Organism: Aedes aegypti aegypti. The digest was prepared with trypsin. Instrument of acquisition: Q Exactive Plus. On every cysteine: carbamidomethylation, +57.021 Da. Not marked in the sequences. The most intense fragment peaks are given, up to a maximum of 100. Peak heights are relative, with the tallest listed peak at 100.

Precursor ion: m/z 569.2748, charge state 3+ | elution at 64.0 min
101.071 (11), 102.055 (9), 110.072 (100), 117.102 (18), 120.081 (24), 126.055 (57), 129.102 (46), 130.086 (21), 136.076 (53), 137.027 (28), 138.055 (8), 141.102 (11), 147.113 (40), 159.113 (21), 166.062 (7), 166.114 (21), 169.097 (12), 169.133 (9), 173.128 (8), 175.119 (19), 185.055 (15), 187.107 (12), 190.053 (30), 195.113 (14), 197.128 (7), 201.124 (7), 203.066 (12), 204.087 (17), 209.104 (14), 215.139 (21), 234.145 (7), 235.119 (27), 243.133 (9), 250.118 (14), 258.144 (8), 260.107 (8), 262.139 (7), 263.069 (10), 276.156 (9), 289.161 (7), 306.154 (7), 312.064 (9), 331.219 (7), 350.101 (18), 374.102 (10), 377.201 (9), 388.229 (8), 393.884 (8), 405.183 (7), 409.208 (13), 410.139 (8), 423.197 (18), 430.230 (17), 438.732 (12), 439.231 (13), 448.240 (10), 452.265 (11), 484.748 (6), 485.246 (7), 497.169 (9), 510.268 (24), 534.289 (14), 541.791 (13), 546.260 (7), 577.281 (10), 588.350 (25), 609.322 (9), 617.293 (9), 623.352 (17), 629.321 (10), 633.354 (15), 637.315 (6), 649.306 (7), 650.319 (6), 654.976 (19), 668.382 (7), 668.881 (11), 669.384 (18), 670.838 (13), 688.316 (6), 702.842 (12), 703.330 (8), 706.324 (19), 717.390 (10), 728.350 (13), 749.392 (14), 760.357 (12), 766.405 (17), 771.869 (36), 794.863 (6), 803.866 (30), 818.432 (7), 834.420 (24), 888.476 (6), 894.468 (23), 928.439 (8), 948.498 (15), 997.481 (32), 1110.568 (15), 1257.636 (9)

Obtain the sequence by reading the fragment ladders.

The precursor is at m/z 569.2748, its charge is 3+, and its neutral mass is 1704.803 Da.

y series, read from the C-terminus, beginning at water plus a proton (19.018):
y1 147.113: +128.095 = K
y2 276.156: +129.043 = E
y3 377.201: +101.045 = T
y4 448.240: +71.039 = A
y5 577.281: +129.041 = E
y6 706.324: +129.043 = E
y7 834.420: +128.096 = K
y8 997.481: +163.061 = Y
y9 1110.568: +113.087 = L/I
y10 1257.636: +147.068 = F
End of the y ladder to MH+: 448.17 = a gap that this step does not resolve

So far the sequence reads <gap 448.17>FLYKEEATEK, with masses in place of the unread parts. Any L could be I.

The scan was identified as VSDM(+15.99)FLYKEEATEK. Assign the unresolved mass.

VSDM(+15.99) weighs 448.163, for the gap of 448.17.
Whole peptide: calculated 1704.792 Da, measured 1704.803.

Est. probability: 0.90
Assigned peaks:
- y1, 147.113
- y2, 276.156
- y3, 377.201
- y4, 448.240
- y5, 577.281
- y6, 706.324
- y7, 834.420
- y8, 997.481
- y9, 1110.568
- y10, 1257.636
- y10++, 629.321
- y11++, 702.842
- y12++, 760.357
- y13++, 803.866
- b2, 187.107
- y1-H2O, 129.102
- y1-NH3, 130.086
- y2-H2O, 258.144
- y4-H2O, 430.230
- y6-H2O, 688.316
- y11-CH4SO++, 670.838
- y12-CH4SO++, 728.350
- y13-CH4SO++, 771.869
- y13-H2O++, 794.863
- b2-H2O, 169.097
- a2, 159.113
- internal-SDM(+15.99), 350.101
- internal-DM(+15.99)F, 410.139
- internal-SDM(+15.99)F, 497.169
- internal-LYKE, 534.289
- Imm-E, 102.055
- Imm-F, 120.081
- Imm-Y, 136.076